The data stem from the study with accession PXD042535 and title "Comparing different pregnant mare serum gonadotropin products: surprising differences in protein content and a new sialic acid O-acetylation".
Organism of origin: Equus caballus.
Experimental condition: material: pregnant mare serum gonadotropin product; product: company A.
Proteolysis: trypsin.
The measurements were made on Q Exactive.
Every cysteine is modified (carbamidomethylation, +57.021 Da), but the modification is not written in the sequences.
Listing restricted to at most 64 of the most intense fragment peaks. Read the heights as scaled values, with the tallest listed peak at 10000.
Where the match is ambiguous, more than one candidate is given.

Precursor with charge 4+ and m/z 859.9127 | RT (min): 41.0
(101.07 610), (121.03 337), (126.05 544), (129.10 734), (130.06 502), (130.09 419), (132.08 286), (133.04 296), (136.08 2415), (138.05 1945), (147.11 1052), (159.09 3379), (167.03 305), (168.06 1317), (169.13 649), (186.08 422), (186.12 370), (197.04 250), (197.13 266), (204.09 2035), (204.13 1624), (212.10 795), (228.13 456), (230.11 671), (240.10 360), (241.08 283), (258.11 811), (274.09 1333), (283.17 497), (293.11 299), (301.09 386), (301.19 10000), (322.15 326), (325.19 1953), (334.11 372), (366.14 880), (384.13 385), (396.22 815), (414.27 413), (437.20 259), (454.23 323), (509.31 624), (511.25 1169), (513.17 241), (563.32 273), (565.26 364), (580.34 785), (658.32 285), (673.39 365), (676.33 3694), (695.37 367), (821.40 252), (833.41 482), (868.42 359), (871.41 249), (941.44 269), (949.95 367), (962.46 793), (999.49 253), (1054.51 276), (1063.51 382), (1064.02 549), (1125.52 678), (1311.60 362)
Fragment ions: {"y1": 147.11, "y2": 204.13, "y3": 301.19, "y4": 414.27, "y7": 673.39, "y8": 833.41, "y9": 962.46, "y10": 1125.52, "y11": 1311.60, "b2": 258.11, "b4": 454.23, "b16++": 868.42, "b17++": 949.95, "b18++": 999.49, "b19++": 1063.51, "y1-H2O": 129.10, "y1-NH3": 130.09, "y2-H2O": 186.12, "y3-H2O": 283.17, "b2-H2O": 240.10, "b2-NH3": 241.08, "b4-NH3": 437.20, "b5-NH3": 565.26, "b17-NH3++": 941.44, "b19-H2O++": 1054.51, "a1": 101.07, "a2": 230.11, "internal-PV-CO": 169.13, "internal-PV": 197.13, "internal-VQ": 228.13, "internal-YE": 293.11, "internal-PVQ": 325.19, "internal-PVQFGE": 658.32, "imm. C(cam)": 133.04, "imm. Y": 136.08, "imm. W": 159.09, "b19++ isotope": 1064.02}
Ranking:
- QEPVQFGEIGGHTQINYVQWYECGTTIPGK 90%
Modified residues: only the fixed ones; Elemental formula: C154H226N40O48S; Intensity explained: 62%; Backbone bonds with an ion: 14 of 29; Neutral mass: 3435.622 Da